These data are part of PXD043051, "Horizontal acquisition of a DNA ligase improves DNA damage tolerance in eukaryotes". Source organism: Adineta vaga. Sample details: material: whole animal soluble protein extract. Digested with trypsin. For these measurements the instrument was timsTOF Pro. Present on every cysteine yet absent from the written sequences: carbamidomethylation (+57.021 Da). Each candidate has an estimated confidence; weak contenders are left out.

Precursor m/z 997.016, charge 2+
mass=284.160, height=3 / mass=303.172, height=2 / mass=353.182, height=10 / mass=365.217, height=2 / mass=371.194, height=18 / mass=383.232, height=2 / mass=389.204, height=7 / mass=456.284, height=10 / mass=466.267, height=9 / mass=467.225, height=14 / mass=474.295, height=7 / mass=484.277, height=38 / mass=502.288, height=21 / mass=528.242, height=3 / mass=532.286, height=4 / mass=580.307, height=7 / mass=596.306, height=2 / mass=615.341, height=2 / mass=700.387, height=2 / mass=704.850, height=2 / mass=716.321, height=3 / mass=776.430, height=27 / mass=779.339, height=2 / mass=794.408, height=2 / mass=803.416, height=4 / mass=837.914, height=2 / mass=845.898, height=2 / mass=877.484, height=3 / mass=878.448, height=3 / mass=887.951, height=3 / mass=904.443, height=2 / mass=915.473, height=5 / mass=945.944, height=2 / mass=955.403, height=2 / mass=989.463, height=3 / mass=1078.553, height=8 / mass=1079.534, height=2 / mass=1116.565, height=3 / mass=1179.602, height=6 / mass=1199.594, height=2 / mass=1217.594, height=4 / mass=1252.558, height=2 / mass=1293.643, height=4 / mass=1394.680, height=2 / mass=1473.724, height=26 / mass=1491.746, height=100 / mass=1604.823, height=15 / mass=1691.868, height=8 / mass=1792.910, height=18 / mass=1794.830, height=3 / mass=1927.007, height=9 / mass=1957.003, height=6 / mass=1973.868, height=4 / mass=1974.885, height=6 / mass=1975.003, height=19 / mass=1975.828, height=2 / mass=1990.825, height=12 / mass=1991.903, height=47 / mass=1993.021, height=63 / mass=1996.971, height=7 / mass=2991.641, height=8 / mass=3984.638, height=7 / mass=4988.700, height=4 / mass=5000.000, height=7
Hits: {"SITSLPTNTNSTPVIEYR": "confident, 99%"}
Modified residues: none | Explained intensity: 66% | Backbone bonds with an ion: 12 of 17 | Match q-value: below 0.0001 | Source protein: Activator of Hsp90 ATPase AHSA1-like N-terminal domain-containing protein (B3G4L0) | Measured neutral mass: 1992.017 Da | Order taken from the database: S1-I2, N10-S11, P13-V14, E16-R18
Peaks accounted for: 284.16 b3-18 | 371.19 b4-18 | 389.20 b4 | 467.23 y3 | 474.30 a5 | 484.28 b5-18 | 502.29 b5 | 528.24 internal-PTNTN | 580.31 y4 | 700.39 b7 | 776.43 y6 | 794.41 y14-17(2+) | 837.91 y15-17(2+) | 877.48 y7 | 887.95 y16-18(2+) | 915.47 b9 | 1078.55 y9 | 1116.57 b11 | 1179.60 y10 | 1199.59 b12-18 | 1217.59 b12 | 1293.64 y11 | 1394.68 y12 | 1473.72 y13-18 | 1491.75 y13 | 1604.82 y14 | 1691.87 y15 | 1792.91 y16 | 1993.02 parent